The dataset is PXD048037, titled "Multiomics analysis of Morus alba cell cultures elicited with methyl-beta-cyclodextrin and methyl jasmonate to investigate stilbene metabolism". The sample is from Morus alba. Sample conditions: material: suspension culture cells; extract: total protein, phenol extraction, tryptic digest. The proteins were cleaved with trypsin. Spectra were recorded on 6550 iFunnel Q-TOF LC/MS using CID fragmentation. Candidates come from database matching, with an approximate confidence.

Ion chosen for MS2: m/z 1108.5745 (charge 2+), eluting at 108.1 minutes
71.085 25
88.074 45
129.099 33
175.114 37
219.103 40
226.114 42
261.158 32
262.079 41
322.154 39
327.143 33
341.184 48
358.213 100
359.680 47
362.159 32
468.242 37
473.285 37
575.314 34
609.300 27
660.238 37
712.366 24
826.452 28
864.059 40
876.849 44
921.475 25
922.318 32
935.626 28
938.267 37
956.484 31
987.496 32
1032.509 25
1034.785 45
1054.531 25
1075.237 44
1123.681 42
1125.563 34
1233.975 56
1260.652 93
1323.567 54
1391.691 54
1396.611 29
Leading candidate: (-17.03)-QLDKPFLMPIEDVFSIQGR, 90%
Calculated mass: 2215.1347 Da
Precursor error: -0.1 ppm
Cleavages seen: 6 of 18
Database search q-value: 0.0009
Observed mass: 2215.134 Da
Peak annotations:
71.085 25 unknown
88.074 45 unknown
129.099 33 unknown
175.114 37 unknown
219.103 40 unknown
226.114 42 unknown
261.158 32 unknown
262.079 41 unknown
322.154 39 unknown
327.143 33 unknown
341.184 48 unknown
358.213 100 internal-PFL
359.680 47 unknown
362.159 32 unknown
468.242 37 b(4)
473.285 37 y(4)
575.314 34 unknown
609.300 27 unknown
660.238 37 unknown
712.366 24 b(6)
826.452 28 unknown
864.059 40 unknown
876.849 44 unknown
921.475 25 y(8)
922.318 32 unknown
935.626 28 unknown
938.267 37 unknown
956.484 31 b(8)
987.496 32 y(17)-18^2
1032.509 25 y(9)-18
1034.785 45 unknown
1054.531 25 unknown
1075.237 44 unknown
1123.681 42 unknown
1125.563 34 unknown
1233.975 56 unknown
1260.652 93 y(11)
1323.567 54 unknown
1391.691 54 y(12)
1396.611 29 unknown